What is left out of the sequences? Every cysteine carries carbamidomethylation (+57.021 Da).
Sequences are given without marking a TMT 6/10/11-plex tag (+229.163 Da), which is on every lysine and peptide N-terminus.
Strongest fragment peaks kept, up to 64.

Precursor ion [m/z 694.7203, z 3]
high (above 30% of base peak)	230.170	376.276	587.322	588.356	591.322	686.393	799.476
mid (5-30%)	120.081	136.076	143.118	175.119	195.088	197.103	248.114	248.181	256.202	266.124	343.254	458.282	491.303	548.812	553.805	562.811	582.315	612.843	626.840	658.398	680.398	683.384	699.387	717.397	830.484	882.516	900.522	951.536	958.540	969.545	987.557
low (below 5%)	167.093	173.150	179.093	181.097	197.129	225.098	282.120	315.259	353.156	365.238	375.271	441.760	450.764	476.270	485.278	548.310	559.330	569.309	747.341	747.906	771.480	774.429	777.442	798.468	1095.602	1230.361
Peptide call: LDEVITSHGAIEPDK
Confidence: 99%
Modified residues: only the fixed ones
Chemical formula: C86[13C]8H154N20[15N]2O30
Theoretical neutral mass: 2081.1410 Da
Mass error: -0.9 ppm
Share of listed intensity explained: 85%
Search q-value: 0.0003
Source protein: Glycylpeptide N-tetradecanoyltransferase 2 (NMT2, O60551)
Precursor neutral mass: 2081.139 Da
Stretches of unproven order: none
Fragment ions:
376.276 → y(1)+
491.303 → y(2)+
588.356 → y(3)+
717.397 → y(4)+
830.484 → y(5)+
958.540 → y(7)+
1095.602 → y(8)+
548.310 → y(8)++
343.254 → b(1)+
458.282 → b(2)+
587.322 → b(3)+
686.393 → b(4)+
799.476 → b(5)+
900.522 → b(6)+
987.557 → b(7)+
562.811 → b(8)++
591.322 → b(9)++
626.840 → b(10)++
683.384 → b(11)++
747.906 → b(12)++
699.387 → y(4)-H2O+
569.309 → b(3)-H2O+
882.516 → b(6)-H2O+
969.545 → b(7)-H2O+
553.805 → b(8)-H2O++
582.315 → b(9)-H2O++
315.259 → a(1)+
559.330 → a(3)+
658.398 → a(4)+
771.480 → a(5)+
167.093 → int(HG-CO)
195.088 → int(HG)
197.103 → int(SH-CO)
225.098 → int(SH)
266.124 → int(HGA)
282.120 → int(SHG)
353.156 → int(SHGA)
230.170 → intact tag

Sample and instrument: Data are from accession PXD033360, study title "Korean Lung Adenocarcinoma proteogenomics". Source species: Homo sapiens. Experimental condition: material: lung tissue; clinical group: never-smoker lung adenocarcinoma without EGFR or ALK alteration; extract: tryptic peptides, high-pH reversed-phase fraction, global proteome; fraction: 8. Proteins were digested with trypsin. Mass spectrometer Q Exactive, fragmentation HCD.